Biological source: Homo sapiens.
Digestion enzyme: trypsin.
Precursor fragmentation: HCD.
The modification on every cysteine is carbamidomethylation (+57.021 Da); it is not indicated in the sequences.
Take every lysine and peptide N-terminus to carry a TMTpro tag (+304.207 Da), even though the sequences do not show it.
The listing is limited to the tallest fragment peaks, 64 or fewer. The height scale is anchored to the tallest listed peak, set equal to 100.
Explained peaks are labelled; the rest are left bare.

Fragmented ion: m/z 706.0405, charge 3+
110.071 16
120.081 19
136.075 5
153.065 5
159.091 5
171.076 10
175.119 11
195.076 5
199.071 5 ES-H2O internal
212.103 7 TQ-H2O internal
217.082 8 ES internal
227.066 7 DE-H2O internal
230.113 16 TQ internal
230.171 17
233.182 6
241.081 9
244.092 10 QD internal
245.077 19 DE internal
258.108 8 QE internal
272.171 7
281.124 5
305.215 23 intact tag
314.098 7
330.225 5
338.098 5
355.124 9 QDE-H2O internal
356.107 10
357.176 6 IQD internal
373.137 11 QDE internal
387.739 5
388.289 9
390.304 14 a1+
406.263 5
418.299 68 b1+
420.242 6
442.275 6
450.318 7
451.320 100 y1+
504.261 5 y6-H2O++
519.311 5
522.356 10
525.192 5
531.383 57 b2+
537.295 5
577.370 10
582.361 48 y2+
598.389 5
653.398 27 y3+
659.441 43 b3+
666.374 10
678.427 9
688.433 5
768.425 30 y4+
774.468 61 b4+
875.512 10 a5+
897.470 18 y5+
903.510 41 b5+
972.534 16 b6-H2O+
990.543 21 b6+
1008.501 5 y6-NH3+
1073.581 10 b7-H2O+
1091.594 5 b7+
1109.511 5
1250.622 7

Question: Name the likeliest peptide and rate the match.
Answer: IIQDESTQEDAMK - 99%